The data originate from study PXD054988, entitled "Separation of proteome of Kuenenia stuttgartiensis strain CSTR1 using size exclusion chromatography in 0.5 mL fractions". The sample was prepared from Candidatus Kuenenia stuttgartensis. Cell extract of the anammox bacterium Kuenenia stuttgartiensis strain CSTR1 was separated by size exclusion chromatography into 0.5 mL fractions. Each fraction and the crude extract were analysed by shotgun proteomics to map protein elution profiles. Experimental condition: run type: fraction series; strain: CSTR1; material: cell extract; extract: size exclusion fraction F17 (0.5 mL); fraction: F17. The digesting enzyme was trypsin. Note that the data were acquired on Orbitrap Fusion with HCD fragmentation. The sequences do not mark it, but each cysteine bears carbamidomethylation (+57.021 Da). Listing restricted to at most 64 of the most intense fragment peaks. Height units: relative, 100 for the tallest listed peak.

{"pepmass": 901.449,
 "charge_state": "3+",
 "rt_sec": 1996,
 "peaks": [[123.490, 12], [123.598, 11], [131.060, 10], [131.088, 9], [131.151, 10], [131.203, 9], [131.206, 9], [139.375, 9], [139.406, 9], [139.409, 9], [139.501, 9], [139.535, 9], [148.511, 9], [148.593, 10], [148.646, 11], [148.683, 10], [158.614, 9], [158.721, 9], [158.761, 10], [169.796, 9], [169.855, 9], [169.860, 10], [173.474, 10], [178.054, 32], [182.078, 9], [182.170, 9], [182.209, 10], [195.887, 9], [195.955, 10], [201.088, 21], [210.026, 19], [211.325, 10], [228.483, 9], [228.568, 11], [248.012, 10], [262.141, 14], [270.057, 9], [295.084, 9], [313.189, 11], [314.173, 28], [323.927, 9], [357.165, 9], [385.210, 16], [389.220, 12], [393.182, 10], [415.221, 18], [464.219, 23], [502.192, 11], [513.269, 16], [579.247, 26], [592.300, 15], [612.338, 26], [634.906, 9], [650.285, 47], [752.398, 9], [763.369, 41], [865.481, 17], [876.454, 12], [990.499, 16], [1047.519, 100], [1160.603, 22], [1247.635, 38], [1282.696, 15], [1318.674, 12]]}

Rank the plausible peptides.
AEIAQVGTISANNDASIGNLLADAMDK
Reliability: 99%
Lower-ranked matches: -

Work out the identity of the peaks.
262.141 (y2), 393.182 (y3), 464.219 (y4), 579.247 (y5), 650.285 (y6), 763.369 (y7), 876.454 (y8), 990.499 (y9), 1047.519 (y10), 1160.603 (y11), 1247.635 (y12), 1318.674 (y13), 201.088 (b2), 314.173 (b3), 385.210 (b4), 513.269 (b5), 612.338 (b6), 752.398 (b8-H2O), 865.481 (b9-H2O), 313.189 (internal IAQ)

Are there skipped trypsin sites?
No.

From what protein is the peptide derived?
Chaperonin GroEL (groEL, Q1PY41, Kuenenia stuttgartiensis), residues 142 to 168.